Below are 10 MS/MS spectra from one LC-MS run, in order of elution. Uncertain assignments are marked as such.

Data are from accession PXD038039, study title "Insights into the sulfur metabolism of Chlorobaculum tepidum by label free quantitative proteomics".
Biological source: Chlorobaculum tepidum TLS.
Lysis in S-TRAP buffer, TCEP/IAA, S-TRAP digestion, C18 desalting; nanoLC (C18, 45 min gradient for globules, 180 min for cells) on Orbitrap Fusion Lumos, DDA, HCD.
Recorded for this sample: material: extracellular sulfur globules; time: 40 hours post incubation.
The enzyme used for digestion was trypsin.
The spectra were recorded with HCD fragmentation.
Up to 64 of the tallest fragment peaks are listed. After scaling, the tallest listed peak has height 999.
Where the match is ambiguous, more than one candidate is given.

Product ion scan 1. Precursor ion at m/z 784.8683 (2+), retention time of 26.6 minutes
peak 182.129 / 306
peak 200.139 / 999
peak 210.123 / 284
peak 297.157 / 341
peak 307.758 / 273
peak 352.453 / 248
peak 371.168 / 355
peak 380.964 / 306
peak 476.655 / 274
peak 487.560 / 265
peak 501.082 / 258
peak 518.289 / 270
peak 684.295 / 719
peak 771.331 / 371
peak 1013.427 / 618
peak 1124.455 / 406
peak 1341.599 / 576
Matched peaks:
y4: 371.168
y7 +PSE: 684.295
y8 +S: 771.331
y10 +NQ: 1013.427
y13 +SLQ: 1341.599
y11-NH3: 1124.455
b2-H2O: 210.123
b3-H2O: 297.157
a2: 200.139
ID: QVSLQNQSPSEHAGS - high
Elemental formula: C63H101N21O26 | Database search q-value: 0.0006 | Taxon: Chlorobaculum tepidum

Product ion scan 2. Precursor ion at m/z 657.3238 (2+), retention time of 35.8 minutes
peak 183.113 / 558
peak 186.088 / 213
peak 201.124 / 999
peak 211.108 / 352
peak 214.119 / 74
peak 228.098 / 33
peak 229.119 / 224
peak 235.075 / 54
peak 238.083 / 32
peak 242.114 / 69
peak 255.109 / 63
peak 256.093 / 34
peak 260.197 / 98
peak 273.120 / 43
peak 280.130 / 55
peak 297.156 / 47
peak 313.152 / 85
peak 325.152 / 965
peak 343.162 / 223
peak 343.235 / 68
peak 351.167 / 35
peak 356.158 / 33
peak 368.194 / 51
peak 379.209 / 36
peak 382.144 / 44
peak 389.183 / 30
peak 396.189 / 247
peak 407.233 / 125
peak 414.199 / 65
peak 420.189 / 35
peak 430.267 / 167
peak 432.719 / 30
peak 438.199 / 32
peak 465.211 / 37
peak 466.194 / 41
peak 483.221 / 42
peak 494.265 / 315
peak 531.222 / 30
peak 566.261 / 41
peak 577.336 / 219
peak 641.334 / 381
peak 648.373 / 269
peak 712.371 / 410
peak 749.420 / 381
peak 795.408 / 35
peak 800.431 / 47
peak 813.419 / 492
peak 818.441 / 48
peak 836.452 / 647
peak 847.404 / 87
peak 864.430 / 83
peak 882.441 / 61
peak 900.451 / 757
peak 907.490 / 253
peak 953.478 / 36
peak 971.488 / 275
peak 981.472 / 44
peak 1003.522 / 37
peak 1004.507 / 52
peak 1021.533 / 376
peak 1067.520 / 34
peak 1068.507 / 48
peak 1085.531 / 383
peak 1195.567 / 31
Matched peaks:
y2 +IK: 260.197
y3 +M(+15.99): 407.233
y4 +S: 494.265
y5 +F: 641.334
y6 +A: 712.371
y7 +T: 813.419
y8 +S: 900.451
y9 +A: 971.488
y10 +N: 1085.531
b2 +EV: 229.119
b3 +N: 343.162
b4 +A: 414.199
y3-CH4SO: 343.235
y4-CH4SO: 430.267
y5-CH4SO: 577.336
y6-CH4SO: 648.373
y7-CH4SO: 749.420
y7-H2O: 795.408
y8-CH4SO: 836.452
y8-H2O: 882.441
y9-CH4SO: 907.490
y9-H2O: 953.478
y10-CH4SO: 1021.533
y10-H2O: 1067.520
y10-NH3: 1068.507
b2-H2O: 211.108
b3-H2O: 325.152
b4-H2O: 396.189
b5-H2O: 483.221
a2: 201.124
internal-NA: 186.088
internal-VN: 214.119
internal-SM(+15.99): 235.075
internal-NAS-H2O: 255.109
internal-NAS: 273.120
internal-FSM(+15.99): 382.144
ID: EVNASTAFSM(+15.99)IK - very high
Elemental formula: C56H92N14O20S | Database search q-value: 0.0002 | Taxon: Chlorobaculum tepidum

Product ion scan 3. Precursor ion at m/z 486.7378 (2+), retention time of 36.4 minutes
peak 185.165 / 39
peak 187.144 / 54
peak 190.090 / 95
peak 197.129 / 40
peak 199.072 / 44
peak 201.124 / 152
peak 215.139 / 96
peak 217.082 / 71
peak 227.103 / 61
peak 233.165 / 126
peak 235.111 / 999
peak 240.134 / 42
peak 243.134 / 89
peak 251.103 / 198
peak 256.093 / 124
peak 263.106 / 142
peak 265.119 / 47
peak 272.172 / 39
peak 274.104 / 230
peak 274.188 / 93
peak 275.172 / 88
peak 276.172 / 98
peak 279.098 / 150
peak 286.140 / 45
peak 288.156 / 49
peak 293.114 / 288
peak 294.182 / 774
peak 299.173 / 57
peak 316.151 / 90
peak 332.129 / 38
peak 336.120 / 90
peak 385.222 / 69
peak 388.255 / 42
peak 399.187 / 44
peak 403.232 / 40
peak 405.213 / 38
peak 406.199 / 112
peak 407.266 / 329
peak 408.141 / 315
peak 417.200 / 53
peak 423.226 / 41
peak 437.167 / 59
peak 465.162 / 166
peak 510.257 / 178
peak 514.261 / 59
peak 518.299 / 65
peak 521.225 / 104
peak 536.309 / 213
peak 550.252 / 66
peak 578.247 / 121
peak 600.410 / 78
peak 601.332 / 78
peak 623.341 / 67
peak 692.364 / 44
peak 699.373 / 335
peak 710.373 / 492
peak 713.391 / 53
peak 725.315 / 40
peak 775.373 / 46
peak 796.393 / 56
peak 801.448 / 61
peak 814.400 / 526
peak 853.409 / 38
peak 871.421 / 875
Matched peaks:
y2 +FK: 294.182
y3 +L: 407.266
y4 +E: 536.309
y5 +Y: 699.373
y6 +D: 814.400
y7 +G: 871.421
b3 +TGD: 274.104
b4 +Y: 437.167
y2-H2O: 276.172
y4-H2O: 518.299
y6-H2O: 796.393
y6-NH3++: 399.187
y7-H2O: 853.409
b3-H2O: 256.093
internal-GDY: 336.120
internal-YEL: 406.199
internal-DYE: 408.141
internal-GDYE: 465.162
internal-DYEL: 521.225
ID: TGDYELFK - very high
Elemental formula: C45H65N9O15 | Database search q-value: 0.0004 | Taxon: Chlorobaculum tepidum

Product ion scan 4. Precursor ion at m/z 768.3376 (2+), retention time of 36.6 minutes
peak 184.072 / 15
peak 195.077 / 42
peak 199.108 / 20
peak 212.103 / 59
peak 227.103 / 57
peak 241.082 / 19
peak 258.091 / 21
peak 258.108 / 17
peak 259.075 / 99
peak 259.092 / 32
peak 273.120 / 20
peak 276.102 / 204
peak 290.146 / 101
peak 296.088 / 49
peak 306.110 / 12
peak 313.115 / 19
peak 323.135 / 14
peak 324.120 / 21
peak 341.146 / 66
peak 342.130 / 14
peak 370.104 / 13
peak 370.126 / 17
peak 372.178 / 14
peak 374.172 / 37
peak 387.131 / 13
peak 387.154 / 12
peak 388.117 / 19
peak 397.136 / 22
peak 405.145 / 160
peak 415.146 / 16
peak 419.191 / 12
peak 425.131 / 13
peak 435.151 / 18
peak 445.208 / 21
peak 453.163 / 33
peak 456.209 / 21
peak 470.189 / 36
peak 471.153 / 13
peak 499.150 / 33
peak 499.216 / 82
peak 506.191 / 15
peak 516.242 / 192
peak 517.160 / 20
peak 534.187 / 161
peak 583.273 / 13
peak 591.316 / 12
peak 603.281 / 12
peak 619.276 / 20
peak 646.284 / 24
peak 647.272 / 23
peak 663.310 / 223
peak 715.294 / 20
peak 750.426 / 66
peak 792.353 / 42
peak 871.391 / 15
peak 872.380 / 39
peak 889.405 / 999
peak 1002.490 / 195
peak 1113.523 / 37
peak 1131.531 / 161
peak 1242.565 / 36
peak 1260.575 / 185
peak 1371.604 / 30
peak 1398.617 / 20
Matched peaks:
y2 +DR: 290.146
y3 +E: 419.191
y4 +P: 516.242
y5 +F: 663.310
y6 +E: 792.353
y7 +P: 889.405
y7++: 445.208
y8 +L: 1002.490
y9 +E: 1131.531
y10 +E: 1260.575
b2 +M(+15.99)Q: 276.102
b3 +E: 405.145
b4 +E: 534.187
b5 +L: 647.272
y2-NH3: 273.120
y4-NH3: 499.216
y5-NH3: 646.284
y7-H2O: 871.391
y7-NH3: 872.380
y9-H2O: 1113.523
y10-H2O: 1242.565
y11-NH3: 1371.604
b2-CH4SO: 212.103
b2-H2O: 258.091
b2-NH3: 259.075
b3-CH4SO: 341.146
b3-H2O: 387.131
b3-NH3: 388.117
b4-CH4SO: 470.189
b4-NH3: 517.160
b5-CH4SO: 583.273
a4: 506.191
a5: 619.276
internal-PE-CO: 199.108
internal-PE: 227.103
internal-EE-H2O: 241.082
internal-QE: 258.108
internal-EE: 259.092
internal-PED-H2O: 324.120
internal-PED: 342.130
internal-EEL: 372.178
internal-PEF: 374.172
internal-QEE: 387.154
internal-PEFPED: 715.294
ID: M(+15.99)QEELPEFPEDR - very high
Elemental formula: C65H98N16O25S | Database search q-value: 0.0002 | Taxon: Chlorobaculum tepidum

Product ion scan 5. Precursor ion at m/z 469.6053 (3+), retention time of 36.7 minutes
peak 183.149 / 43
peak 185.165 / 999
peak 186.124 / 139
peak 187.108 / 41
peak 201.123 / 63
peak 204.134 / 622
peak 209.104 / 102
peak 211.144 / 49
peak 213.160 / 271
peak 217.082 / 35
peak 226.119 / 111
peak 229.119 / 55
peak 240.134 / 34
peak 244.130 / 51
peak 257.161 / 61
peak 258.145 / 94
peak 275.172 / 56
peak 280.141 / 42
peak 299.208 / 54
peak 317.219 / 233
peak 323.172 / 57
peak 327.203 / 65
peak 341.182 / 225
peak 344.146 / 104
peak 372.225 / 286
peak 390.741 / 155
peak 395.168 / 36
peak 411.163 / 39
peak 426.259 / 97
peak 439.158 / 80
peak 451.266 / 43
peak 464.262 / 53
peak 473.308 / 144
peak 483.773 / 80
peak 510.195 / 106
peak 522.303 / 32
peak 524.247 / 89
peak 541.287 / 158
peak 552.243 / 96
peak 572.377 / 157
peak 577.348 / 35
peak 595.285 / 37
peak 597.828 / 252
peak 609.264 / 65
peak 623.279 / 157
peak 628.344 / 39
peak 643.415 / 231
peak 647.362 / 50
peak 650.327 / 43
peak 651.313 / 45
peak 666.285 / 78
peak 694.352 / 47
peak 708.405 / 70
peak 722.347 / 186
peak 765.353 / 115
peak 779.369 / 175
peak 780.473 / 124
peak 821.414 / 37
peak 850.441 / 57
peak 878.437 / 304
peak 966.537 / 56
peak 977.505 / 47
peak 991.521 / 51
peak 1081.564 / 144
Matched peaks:
y2 +GK: 204.134
y3 +I: 317.219
y5 +GV: 473.308
y6 +V: 572.377
y7 +A: 643.415
y8 +H: 780.473
y8++: 390.741
y9++ +A: 426.259
y10 +D: 966.537
y10++: 483.773
y11 +D: 1081.564
y11++: 541.287
y12++ +I: 597.828
y13++ +V: 647.362
b2 +IV: 213.160
b10: 991.521
y2-H2O: 186.124
y2-NH3: 187.108
y3-H2O: 299.208
a2: 185.165
internal-ID-CO: 201.123
internal-AH: 209.104
internal-ID: 229.119
internal-AHA: 280.141
internal-AVGV: 327.203
internal-IDD: 344.146
internal-DAHA: 395.168
internal-DDAH: 439.158
ID: IVIDDAHAVGVIGK - very high
Elemental formula: C63H107N17O19 | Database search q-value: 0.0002 | Taxon: Chlorobaculum tepidum

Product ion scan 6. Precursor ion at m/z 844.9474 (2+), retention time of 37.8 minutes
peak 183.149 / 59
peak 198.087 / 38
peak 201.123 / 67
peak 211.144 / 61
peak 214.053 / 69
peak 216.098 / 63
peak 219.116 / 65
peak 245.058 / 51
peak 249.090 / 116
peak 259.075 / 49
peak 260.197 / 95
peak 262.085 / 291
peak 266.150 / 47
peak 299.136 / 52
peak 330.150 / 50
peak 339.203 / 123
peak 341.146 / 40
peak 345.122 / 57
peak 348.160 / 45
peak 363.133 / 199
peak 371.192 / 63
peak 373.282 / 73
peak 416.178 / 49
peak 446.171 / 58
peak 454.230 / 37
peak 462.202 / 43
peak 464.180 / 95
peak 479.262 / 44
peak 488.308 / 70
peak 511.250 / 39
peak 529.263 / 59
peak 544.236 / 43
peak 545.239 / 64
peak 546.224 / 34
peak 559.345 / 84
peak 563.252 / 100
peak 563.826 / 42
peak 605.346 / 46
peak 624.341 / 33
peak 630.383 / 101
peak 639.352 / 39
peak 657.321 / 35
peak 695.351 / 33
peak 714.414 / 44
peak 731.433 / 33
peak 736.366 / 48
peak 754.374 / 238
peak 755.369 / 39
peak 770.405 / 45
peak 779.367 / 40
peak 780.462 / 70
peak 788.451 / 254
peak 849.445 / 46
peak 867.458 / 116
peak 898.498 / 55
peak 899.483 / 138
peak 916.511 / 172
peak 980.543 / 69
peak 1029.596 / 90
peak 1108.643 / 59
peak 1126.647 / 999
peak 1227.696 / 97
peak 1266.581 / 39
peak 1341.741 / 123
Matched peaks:
y2 +IK: 260.197
y3 +I: 373.282
y4 +D: 488.308
y5 +A: 559.345
y6 +A: 630.383
y7 +T: 731.433
y8 +G: 788.451
y9 +Q: 916.511
y10 +I: 1029.596
y11 +P: 1126.647
y11++: 563.826
y12 +T: 1227.696
y13 +N: 1341.741
b2 +VT: 201.123
b3 +M(+15.99): 348.160
b4 +N: 462.202
b5 +T: 563.252
y9-H2O: 898.498
y9-NH3: 899.483
y11-H2O: 1108.643
y12-H2O++: 605.346
b3-H2O: 330.150
b5-H2O: 545.239
b5-NH3: 546.224
internal-PI-CO: 183.149
internal-NT-H2O: 198.087
internal-PI: 211.144
internal-NT: 216.098
internal-TM(+15.99): 249.090
internal-M(+15.99)N: 262.085
internal-PIQ: 339.203
internal-TM(+15.99)N-H2O: 345.122
internal-TM(+15.99)N: 363.133
internal-AADI: 371.192
internal-TM(+15.99)NT: 464.180
ID: VTM(+15.99)NTPIQGTAADIIK - very high
Elemental formula: C72H125N19O25S | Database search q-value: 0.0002 | Taxon: Chlorobaculum tepidum

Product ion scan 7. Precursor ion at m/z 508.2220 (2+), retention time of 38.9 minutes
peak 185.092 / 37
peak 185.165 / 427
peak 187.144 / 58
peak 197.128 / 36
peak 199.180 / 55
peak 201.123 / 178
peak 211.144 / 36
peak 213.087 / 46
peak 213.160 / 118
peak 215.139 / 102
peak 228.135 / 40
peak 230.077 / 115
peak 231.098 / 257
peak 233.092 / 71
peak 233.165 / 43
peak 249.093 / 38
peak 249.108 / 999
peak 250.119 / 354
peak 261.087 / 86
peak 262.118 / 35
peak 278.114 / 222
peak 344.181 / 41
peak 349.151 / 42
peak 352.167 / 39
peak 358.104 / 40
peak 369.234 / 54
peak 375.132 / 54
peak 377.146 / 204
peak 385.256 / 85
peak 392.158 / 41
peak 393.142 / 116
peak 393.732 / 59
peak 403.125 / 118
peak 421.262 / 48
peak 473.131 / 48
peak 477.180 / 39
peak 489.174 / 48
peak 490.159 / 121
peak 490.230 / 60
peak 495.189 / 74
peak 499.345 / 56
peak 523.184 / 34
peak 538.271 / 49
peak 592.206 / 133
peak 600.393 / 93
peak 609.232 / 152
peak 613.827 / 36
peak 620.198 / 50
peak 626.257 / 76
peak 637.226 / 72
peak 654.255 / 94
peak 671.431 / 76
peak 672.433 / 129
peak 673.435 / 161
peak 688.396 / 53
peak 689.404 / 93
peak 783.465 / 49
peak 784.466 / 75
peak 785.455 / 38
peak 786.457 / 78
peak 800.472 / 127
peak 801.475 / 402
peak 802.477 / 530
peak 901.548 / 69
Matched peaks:
y2 +TE: 249.108
b2 +NY: 278.114
b3 +N: 392.158
b5 +DF: 654.255
y2-H2O: 231.098
y3-H2O: 344.181
b2-NH3: 261.087
b3-NH3: 375.132
b4-H2O: 489.174
b4-NH3: 490.159
b5-NH3: 637.226
a2: 250.119
a5: 626.257
internal-NDF: 377.146
internal-YND: 393.142
internal-NDFI: 490.230
ID: NYNDFITE - high
Elemental formula: C45H62N10O17 | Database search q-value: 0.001 | Taxon: Chlorobaculum tepidum

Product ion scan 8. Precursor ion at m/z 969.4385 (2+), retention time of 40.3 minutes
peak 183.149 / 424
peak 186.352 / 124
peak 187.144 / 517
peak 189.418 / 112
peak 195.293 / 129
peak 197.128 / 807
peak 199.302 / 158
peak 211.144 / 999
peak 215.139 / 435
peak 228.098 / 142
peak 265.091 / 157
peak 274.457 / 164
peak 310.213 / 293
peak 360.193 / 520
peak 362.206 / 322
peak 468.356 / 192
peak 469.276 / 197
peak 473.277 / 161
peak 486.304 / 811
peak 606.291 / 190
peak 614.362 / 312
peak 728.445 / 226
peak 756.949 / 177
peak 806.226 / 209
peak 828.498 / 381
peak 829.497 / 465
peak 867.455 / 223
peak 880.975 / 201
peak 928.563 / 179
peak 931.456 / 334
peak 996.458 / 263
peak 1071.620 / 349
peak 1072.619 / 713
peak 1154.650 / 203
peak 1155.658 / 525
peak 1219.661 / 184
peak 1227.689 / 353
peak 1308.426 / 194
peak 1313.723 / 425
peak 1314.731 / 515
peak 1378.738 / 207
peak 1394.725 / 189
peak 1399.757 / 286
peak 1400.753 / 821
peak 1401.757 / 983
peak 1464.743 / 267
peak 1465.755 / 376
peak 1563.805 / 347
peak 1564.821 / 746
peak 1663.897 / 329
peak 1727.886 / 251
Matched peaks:
b2 +TI: 215.139
b3 +F: 362.206
b2-H2O: 197.128
a2: 187.144
ID: TIFAYESM(+15.99)PEVM(+15.99)QMTK - very low; TIFAYESMPEVM(+15.99)QM(+15.99)TK - very low; TIFAYESM(+15.99)PEVMQM(+15.99)TK - very low
These differ only in where the modification sits.
Apparently also in the isolation window: IPVYSSAM(+15.99)GSVTLQPTLR [z=2] - b2 211.144, b3 310.213, b4 473.277, y4 486.304, y5 614.362, y7 828.498, y10 1071.620

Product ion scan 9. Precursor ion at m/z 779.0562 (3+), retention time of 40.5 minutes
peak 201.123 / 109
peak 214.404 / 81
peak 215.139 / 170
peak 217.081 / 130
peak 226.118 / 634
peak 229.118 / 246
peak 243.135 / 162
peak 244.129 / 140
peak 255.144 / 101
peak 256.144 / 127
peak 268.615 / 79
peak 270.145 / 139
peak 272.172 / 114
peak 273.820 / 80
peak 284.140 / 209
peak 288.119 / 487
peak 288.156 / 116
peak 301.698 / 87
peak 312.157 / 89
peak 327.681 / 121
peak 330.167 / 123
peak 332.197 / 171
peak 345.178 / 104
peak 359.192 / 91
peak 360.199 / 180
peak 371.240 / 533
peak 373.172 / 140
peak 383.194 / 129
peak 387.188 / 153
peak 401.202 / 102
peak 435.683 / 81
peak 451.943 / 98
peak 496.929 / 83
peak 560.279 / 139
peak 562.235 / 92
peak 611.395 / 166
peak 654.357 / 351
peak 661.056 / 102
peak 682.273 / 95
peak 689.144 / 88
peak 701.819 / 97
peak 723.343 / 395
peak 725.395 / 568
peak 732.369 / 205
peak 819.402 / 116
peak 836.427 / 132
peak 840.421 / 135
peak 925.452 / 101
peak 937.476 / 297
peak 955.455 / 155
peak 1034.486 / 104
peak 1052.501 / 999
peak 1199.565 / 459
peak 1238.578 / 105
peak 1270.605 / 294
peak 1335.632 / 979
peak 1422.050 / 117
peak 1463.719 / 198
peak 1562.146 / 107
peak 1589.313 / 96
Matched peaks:
y2 +PR: 272.172
y3 +V: 371.240
y6 +PAD: 654.357
y6++: 327.681
y7 +A: 725.395
y8 +D: 840.421
y9 +D: 955.455
y10 +P: 1052.501
y11 +W: 1238.578
y12 +P: 1335.632
y13 +K: 1463.719
y13++: 732.369
b3 +GSV: 244.129
b4 +E: 373.172
b18++: 925.452
y2-NH3: 255.144
y10-H2O: 1034.486
b3-H2O: 226.118
a4: 345.178
internal-VE-CO: 201.123
internal-IT: 215.139
internal-TD: 217.081
internal-VE: 229.118
internal-EI: 243.135
internal-PW-CO: 256.144
internal-PW: 284.140
internal-TDA: 288.119
internal-DVP: 312.157
internal-ITD: 330.167
internal-PADV: 383.194
internal-TDAV: 387.188
internal-ITDA: 401.202
ID: GSVEITDAVKPWPDDAPADVPR - very high
Elemental formula: C103H159N27O35 | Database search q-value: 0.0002 | Taxon: Chlorobaculum tepidum

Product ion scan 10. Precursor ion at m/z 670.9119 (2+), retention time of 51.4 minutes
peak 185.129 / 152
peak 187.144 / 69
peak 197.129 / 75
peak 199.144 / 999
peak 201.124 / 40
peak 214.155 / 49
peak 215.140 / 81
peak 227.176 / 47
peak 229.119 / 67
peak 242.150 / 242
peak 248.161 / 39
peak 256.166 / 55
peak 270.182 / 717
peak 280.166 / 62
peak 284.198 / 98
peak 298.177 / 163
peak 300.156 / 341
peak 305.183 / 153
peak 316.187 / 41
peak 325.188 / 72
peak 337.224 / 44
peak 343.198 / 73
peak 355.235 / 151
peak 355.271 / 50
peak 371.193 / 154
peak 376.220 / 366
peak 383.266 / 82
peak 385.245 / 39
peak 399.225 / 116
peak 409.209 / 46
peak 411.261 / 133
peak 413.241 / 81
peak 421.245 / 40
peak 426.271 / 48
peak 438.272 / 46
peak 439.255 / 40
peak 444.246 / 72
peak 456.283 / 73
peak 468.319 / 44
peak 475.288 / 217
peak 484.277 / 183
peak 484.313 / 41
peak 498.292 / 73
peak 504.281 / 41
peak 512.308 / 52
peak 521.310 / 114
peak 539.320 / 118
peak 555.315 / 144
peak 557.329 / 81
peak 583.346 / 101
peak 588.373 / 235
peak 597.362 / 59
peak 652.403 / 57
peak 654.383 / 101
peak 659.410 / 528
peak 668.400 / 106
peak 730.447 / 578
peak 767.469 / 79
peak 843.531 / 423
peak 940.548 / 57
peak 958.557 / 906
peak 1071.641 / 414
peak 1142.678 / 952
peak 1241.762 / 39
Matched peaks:
y2 +TK: 248.161
y3 +G: 305.183
y4 +A: 376.220
y5 +V: 475.288
y6 +L: 588.373
y7 +A: 659.410
y8 +A: 730.447
y9 +L: 843.531
y10 +D: 958.557
y11 +L: 1071.641
y12 +A: 1142.678
b2 +VV: 199.144
b3 +A: 270.182
b4 +L: 383.266
b5 +D: 498.292
y10-H2O: 940.548
a4: 355.271
internal-AL: 185.129
internal-LD-CO: 201.124
internal-LD: 229.119
internal-LAA: 256.166
internal-VAL: 284.198
internal-ALD: 300.156
internal-AALV: 355.235
internal-DLAA: 371.193
internal-VALD: 399.225
internal-ALDL: 413.241
ID: VVALDLAALVAGTK - very high
Elemental formula: C61H109N15O18 | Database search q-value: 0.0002 | Taxon: Chlorobaculum tepidum